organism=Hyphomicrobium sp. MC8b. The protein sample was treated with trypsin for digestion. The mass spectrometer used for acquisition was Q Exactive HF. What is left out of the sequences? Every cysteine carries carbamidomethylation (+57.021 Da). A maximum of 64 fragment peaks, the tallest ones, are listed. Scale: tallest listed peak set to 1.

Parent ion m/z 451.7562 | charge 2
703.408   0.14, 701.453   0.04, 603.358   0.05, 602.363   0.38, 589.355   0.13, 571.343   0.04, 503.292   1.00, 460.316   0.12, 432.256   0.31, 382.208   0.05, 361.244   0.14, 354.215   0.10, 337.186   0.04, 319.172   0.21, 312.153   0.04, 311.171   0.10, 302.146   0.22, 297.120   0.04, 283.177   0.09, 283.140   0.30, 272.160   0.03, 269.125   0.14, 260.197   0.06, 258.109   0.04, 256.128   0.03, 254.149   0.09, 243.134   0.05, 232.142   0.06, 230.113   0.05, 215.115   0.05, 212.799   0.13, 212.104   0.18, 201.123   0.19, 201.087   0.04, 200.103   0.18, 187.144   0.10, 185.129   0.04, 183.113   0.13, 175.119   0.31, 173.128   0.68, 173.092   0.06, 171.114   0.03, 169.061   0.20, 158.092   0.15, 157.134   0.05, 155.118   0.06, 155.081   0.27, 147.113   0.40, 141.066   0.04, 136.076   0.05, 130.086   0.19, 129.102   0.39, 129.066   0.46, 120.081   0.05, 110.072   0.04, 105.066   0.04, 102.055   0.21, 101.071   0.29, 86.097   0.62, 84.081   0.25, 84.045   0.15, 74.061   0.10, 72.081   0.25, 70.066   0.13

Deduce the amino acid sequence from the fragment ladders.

Given a precursor m/z of 451.7562 and a charge of 2+, the neutral mass equals 901.498 Da.

The y series is read from the C-terminus and starts from water plus a proton (19.018):
y1 175.119: +156.101 = R
y2 232.142: +57.023 = G
y3 319.172: +87.030 = S
y4 432.256: +113.084 = L/I
y5 503.292: +71.036 = A
y6 602.363: +99.071 = V
y7 703.408: +101.045 = T
From the final y ion to the full peptide (MH+): 199.10 = tentatively A + Q, order unknown

With a proton (1.007) as the starting point, the b ladder from the N-terminus reads:
b? 129.066: +128.059 = tentatively Q, or A + G, order unknown
b? 200.103: +71.037 = A

Reading, N- to C-terminus: {128.059}ATVALSGR (unresolved stretches are given as masses). Leu and Ile weigh the same, so both are written L.

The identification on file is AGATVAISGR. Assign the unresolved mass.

- AG: calculated 128.059, observed 128.059
The whole peptide comes to 901.498 Da, against 901.498 measured.

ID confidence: 99%
Interpreted peaks: 175.12: y1, 232.14: y2, 319.17: y3, 432.26: y4, 503.29: y5, 602.36: y6, 703.41: y7, 129.07: b2, 200.10: b3, 158.09: y1-NH3, 215.12: y2-NH3, 302.15: y3-NH3, 283.14: b4-H2O, 382.21: b5-H2O, 101.07: a2, 155.08: int(AT-H2O), 157.13: int(AI-CO), 171.11: int(VA), 173.09: int(AT), 173.13: int(TV-CO), 183.11: int(TV-H2O), 185.13: int(AI), 201.12: int(TV), 212.10: int(GAT-H2O), 230.11: int(GAT), 254.15: int(ATV-H2O), 272.16: int(ATV), 72.08: imm(V), 74.06: imm(T), 86.10: imm(L/I)